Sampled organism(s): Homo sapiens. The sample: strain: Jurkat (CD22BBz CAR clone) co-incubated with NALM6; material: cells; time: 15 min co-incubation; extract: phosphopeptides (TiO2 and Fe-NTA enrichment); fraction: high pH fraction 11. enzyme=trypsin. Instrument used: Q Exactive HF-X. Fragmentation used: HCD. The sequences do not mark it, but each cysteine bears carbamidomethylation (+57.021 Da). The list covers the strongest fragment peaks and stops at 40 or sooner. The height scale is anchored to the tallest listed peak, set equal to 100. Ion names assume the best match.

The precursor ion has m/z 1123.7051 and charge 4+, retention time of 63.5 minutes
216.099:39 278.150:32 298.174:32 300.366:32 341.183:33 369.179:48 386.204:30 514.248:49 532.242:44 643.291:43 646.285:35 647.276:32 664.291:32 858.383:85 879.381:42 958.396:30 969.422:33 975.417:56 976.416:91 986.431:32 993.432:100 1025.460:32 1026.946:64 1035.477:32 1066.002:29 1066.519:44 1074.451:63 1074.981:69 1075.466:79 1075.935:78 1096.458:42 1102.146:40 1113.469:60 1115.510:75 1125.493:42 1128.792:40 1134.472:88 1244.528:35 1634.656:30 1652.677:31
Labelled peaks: 298.174 [y_2]; 514.248 [y_4]; 643.291 [y_5]; 858.383 [y_7]; 986.431 [y_8]; 1244.528 [y_10]; 216.099 [b_2]; 386.204 [b_4]; 664.291 [b_6]; 879.381 [b_8]; 993.432 [b_9]; 969.422 [y_8-NH3]; 1652.677 [y_28-H3PO4++]; 369.179 [b_4-NH3]; 532.242 [b_5-NH3]; 646.285 [b_6-H2O]; 647.276 [b_6-NH3]; 975.417 [b_9-H2O]; 976.416 [b_9-NH3]
Likeliest peptide: QSGLYDSQNPPTVNNCAQDR(+6)ES(ph)PDGS(ph)YTEEQSQESEM(ox)K(+4), probability 0.55 / QSGLYDSQNPPT(ph)VNNCAQDR(+6)ES(ph)PDGSYTEEQSQESEM(ox)K(+4), probability 0.10 / QSGLYDSQNPPT(ph)VNNCAQDR(+6)ESPDGS(ph)YTEEQSQESEM(ox)K(+4), probability 0.10 / QSGLYDSQNPPTVNNCAQDR(+6)ES(ph)PDGSYT(ph)EEQSQESEM(ox)K(+4), probability 0.10
Localization is not certain.